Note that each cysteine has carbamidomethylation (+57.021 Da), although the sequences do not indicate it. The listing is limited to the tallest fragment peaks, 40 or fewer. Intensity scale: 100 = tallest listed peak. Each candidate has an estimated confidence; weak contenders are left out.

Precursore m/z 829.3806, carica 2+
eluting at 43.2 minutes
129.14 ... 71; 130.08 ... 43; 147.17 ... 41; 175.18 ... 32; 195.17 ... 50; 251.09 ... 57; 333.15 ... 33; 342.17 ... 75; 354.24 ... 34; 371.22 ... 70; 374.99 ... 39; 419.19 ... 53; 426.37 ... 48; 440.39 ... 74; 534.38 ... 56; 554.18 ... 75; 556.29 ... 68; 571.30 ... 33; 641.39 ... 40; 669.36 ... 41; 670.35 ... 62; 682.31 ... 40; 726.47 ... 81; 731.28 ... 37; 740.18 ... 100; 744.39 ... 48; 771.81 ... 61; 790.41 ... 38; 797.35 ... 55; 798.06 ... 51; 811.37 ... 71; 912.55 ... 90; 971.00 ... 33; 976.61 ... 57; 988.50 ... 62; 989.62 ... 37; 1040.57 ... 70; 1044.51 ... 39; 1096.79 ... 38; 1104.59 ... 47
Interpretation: DPFGHQWSM[+15.9949]GQPVR
How sure: secure, 99%
Matched intensity: 26%
Cleavages seen: 7 of 13
Protein's organism: Mycolicibacterium smegmatis
Measured neutral mass: 1656.747 Da
Order taken from the database: P2-H5, S8-M9, G10-Q11, P12-V13
Peak identities: y1 +R 175.18, y3 +PV 371.22, y5 +GQ 556.29, y7 +SM[+15.9949] 790.41, y8 +W 976.61, y9 +Q 1104.59, y13²⁺ 771.81, b5 554.18, b6 +Q 682.31, b3-H2O 342.17

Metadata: The sample originates from Mycolicibacterium smegmatis. Recorded for this sample: material: whole cells; medium: Middlebrook 7H9; time: mid-exponential phase (OD600 0.8); genotype: wild type. The proteins were cleaved with trypsin. Spectra were acquired on Orbitrap Fusion. Low-resolution MS/MS; allow 0.5 m/z on fragment masses.